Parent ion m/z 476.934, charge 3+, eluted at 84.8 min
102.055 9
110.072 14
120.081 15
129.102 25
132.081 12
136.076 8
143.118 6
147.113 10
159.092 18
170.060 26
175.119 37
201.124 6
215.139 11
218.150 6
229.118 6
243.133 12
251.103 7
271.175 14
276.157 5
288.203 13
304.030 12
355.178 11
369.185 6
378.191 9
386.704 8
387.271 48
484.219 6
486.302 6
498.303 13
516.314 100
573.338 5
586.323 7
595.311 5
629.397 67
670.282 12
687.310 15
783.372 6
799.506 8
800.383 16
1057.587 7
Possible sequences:
* WGKEEGIIEVIR (confidence 0.99)
Formula: C65H105N17O19 | Share of listed intensity explained: 67% | Cleavages seen: 8 of 11 | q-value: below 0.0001 | Protein: Cytochrome c oxidase subunit III (fixP, A0AAI8QI59) | Residues: 147-158 | Taxon: Helicobacter cinaedi | Neutral mass: 1427.780 Da | Residues whose order the peaks leave open: W1-K3
Explained peaks: y(4) 516.314 | y(5) 629.397 | y(3) 387.271 | y(1) 175.119 | imm W 159.092 | b(6) 687.310 | y(2)-NH3 271.175 | y(4)-H2O 498.303 | y(2) 288.203 | b(6)-NH3 670.282 | internal IE 243.133 | internal IE-CO 215.139 | b(3)-NH3 355.178 | imm E 102.055 | y(7) 799.506 | y(9) 1057.587 | internal EV-CO 201.124 | b(4)-NH3 484.219 | b(7)-NH3 783.372 | internal EV 229.118

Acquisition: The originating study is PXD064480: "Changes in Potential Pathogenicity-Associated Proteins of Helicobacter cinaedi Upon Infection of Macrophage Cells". The analysed material came from Helicobacter cinaedi CCUG 18818 = ATCC BAA-847. The proteins were cleaved with trypsin. The measurements were made on Q Exactive HF.